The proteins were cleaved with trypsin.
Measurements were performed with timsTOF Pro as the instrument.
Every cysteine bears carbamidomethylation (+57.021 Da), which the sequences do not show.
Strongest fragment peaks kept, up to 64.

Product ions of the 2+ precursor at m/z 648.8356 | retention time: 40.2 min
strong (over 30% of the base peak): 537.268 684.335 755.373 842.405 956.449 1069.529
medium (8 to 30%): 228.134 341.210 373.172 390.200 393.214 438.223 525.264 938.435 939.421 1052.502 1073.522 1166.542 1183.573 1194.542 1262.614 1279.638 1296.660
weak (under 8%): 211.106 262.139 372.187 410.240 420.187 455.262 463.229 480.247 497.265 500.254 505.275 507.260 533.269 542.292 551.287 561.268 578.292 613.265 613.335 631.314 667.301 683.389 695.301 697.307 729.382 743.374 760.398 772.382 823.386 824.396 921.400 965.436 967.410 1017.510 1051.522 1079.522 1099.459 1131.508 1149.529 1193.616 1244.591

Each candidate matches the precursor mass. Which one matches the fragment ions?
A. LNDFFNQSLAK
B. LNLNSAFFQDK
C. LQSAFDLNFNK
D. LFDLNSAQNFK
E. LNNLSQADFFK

B, i.e. LNLNSAFFQDK. Matched b and y ions stand at 4 for A, 14 for B, 1 for C, 1 for D and 7 for E.

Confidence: 99%
Peak labels: {"211.106": "b2-NH3", "228.134": "b2", "262.139": "y2", "372.187": "y3-H2O", "373.172": "y3-NH3", "390.200": "y3", "420.187": "internal-NSAF", "455.262": "b4", "525.264": "b5-NH3", "537.268": "y4", "542.292": "b5", "613.335": "b6", "684.335": "y5", "743.374": "b7-NH3", "755.373": "y6", "760.398": "b7", "824.396": "y7-H2O", "842.405": "y7", "938.435": "y8-H2O", "939.421": "y8-NH3", "956.449": "y8", "1017.510": "b9-H2O", "1051.522": "y9-H2O", "1052.502": "y9-NH3", "1069.529": "y9", "1166.542": "y10-NH3", "1183.573": "y10", "1296.660": "prec"}